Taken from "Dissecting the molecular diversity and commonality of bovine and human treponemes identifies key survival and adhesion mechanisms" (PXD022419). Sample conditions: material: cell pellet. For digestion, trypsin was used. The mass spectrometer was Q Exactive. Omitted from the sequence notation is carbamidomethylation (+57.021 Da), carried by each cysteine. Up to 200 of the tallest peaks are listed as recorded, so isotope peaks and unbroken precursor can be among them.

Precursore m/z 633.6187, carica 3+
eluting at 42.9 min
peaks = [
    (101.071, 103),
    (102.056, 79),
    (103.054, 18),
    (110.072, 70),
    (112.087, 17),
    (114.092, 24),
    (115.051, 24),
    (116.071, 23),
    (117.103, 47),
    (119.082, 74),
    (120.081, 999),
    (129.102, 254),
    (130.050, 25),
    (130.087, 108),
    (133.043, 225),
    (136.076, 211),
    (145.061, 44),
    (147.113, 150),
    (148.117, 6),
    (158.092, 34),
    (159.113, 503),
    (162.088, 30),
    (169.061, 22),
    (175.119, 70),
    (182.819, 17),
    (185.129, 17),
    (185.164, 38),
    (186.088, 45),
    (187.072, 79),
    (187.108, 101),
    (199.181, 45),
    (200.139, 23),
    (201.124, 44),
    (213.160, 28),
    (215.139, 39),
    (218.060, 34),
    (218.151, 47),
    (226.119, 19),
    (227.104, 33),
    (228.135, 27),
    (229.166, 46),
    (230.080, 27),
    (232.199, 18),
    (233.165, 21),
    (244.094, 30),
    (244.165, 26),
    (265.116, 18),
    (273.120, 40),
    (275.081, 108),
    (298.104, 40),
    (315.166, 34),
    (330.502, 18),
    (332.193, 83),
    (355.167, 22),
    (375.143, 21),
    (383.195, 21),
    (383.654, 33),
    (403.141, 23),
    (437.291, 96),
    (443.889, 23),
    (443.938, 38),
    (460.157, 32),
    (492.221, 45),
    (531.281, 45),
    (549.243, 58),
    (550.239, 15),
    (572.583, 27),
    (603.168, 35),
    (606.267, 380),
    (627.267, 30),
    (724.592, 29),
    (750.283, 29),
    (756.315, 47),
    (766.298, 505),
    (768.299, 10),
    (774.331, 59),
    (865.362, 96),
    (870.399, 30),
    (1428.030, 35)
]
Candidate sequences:
  SVSGQGEELFVCGGCNAK (0.99)
Theoretical neutral mass: 1897.8298 Da | Matched intensity: 74% | Bonds covered: 10 of 17 | Neutral mass: 1897.834 Da | Residues whose order the peaks leave open: S1-V2, S3-E8, L9-F10
Annotation:
* 147.113 = y1
* 218.151 = y2
* 332.193 = y3
* 492.221 = y4
* 549.243 = y5
* 606.267 = y6
* 766.298 = y7
* 383.654 = y7++
* 865.362 = y8
* 187.108 = b2
* 774.331 = b8
* 129.102 = y1-H2O
* 130.087 = y1-NH3
* 200.139 = y2-H2O
* 201.124 = y2-NH3
* 315.166 = y3-NH3
* 375.143 = y7-NH3++
* 627.267 = b7-H2O
* 756.315 = b8-H2O
* 870.399 = b9-NH3
* 159.113 = a2
* 115.051 = int. GG
* 145.061 = int. SG
* 158.092 = int. GQ-CO
* 169.061 = int. GE-H2O
* 186.088 = int. GQ
* 187.072 = int. GE
* 218.060 = int. CG
* 273.120 = int. SGQ
* 275.081 = int. CN
* 403.141 = int. GCNA
* 101.071 = immonium Q
* 102.056 = immonium E
* 120.081 = immonium F
* 133.043 = immonium C(cam)
* 148.117 = y1 13C